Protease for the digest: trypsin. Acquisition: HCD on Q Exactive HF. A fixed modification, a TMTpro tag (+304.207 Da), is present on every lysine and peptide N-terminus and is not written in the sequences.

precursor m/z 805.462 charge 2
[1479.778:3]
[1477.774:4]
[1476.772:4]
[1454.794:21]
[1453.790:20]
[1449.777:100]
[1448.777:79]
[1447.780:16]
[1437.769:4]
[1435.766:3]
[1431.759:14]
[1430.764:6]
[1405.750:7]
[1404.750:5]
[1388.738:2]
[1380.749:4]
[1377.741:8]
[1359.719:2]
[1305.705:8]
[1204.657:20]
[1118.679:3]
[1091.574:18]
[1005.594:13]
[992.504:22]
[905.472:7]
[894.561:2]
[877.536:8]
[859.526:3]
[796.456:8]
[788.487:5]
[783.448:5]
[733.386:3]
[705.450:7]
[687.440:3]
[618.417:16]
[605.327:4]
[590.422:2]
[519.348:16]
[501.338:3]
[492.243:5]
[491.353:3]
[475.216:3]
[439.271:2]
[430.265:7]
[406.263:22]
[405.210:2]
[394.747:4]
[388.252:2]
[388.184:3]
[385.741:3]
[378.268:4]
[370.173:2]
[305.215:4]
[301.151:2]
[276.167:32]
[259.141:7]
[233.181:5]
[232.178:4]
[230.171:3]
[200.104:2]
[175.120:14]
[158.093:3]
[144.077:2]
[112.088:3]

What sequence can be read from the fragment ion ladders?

For precursor m/z 805.462 and charge 2+: neutral mass 1608.909 Da.

Take water plus a proton (19.018) as the start and read the y series from the C-terminus:
y1 175.120: +156.102 = R
y2 276.167: +101.047 = T
y3 405.210: +129.043 = E
y4 492.243: +87.033 = S
y5 605.327: +113.084 = L/I
y6 733.386: +128.059 = Q
y8 905.472: +172.086 = a gap consistent with A + T
y9 992.504: +87.032 = S
y10 1091.574: +99.070 = V
y11 1204.657: +113.083 = L/I
Last y -> MH+ (whole peptide): 405.26 = T with the terminal +304.21

The b series goes from the N-terminus, and its starting value is a proton (1.007):
b1 406.263: +405.256 = T with the terminal +304.21
b2 519.348: +113.085 = L/I
b3 618.417: +99.069 = V
b4 705.450: +87.033 = S
b6 877.536: +172.086 = a gap consistent with A + T
b7 1005.594: +128.058 = Q
b8 1118.679: +113.085 = L/I

What the steps support is TLVS<172.086>QLSETR; they leave the rest open. L stands for leucine or isoleucine, which have the same mass.

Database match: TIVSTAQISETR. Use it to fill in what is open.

172.086 = TA (calculated 172.085)
Total: 1608.901 Da calculated, 1608.909 Da from the precursor.

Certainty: 0.99
Ions assigned:
175.120  y1 +R
276.167  y2 +T
405.210  y3 +E
492.243  y4 +S
605.327  y5 +I
733.386  y6 +Q
905.472  y8 +TA
992.504  y9 +S
1091.574  y10 +V
1204.657  y11 +I
406.263  b1 +T
519.348  b2 +I
618.417  b3 +V
705.450  b4 +S
877.536  b6 +TA
1005.594  b7 +Q
1118.679  b8 +I
158.093  y1-NH3
259.141  y2-NH3
388.184  y3-NH3
475.216  y4-NH3
501.338  b2-H2O
687.440  b4-H2O
788.487  b5-H2O
859.526  b6-H2O
378.268  a1
491.353  a2
590.422  a3
796.456  parent-H2O++
200.104  internal-AQ
301.151  internal-TAQ
112.088  immonium R-NH3
305.215  cleaved tag